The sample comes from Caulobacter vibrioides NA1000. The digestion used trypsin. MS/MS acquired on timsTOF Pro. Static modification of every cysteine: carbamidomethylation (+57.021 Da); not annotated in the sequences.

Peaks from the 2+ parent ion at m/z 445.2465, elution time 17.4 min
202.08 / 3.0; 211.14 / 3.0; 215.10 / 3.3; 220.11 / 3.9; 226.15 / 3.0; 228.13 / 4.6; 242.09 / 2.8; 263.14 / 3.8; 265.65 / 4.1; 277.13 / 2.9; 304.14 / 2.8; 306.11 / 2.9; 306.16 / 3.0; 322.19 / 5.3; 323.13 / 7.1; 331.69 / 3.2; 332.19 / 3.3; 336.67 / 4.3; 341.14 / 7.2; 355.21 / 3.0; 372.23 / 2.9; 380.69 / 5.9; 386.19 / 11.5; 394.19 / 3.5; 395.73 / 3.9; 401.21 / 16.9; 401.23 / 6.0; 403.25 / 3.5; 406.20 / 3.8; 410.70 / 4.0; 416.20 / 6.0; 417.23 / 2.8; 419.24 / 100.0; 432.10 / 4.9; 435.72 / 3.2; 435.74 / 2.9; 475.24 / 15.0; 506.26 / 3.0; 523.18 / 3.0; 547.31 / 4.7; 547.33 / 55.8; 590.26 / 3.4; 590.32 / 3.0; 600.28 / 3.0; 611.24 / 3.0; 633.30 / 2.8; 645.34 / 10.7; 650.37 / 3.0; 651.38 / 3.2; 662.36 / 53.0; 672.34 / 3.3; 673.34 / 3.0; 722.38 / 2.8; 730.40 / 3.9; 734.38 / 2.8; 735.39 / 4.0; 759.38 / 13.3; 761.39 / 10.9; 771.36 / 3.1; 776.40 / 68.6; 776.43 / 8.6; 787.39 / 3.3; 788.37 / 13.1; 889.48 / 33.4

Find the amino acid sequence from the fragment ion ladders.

Precursor: m/z 445.2465; charge: 2+; neutral mass: 888.478 Da.

y series (read from the C-terminus; start 19.018, water plus a proton):
y2 322.19: +303.17 = maybe F + R; order not shown
y3 419.24: +97.05 = P
y4 547.33: +128.09 = K
y5 662.36: +115.03 = D
y6 776.40: +114.04 = N
From the last y ion up to MH+: 113.09 = L/I

Combined: LNDKP<303.17>. These steps give only the mass of each gap. Any L could be I.

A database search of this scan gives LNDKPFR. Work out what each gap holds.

FR accounts for the 303.17 gap (calc. 303.170).
Calculated mass 888.482 Da; observed 888.478 Da.

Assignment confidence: near certain
Fragment assignments:
y3+: 419.24
y6+: 776.40
y4+: 547.33
y5+: 662.36
y6-NH3+: 759.38
y5-NH3+: 645.34
y3-H2O+: 401.23
y2+: 322.19
b2+: 228.13
y4-NH3++: 265.65
y5++: 331.69
internal-KP: 226.15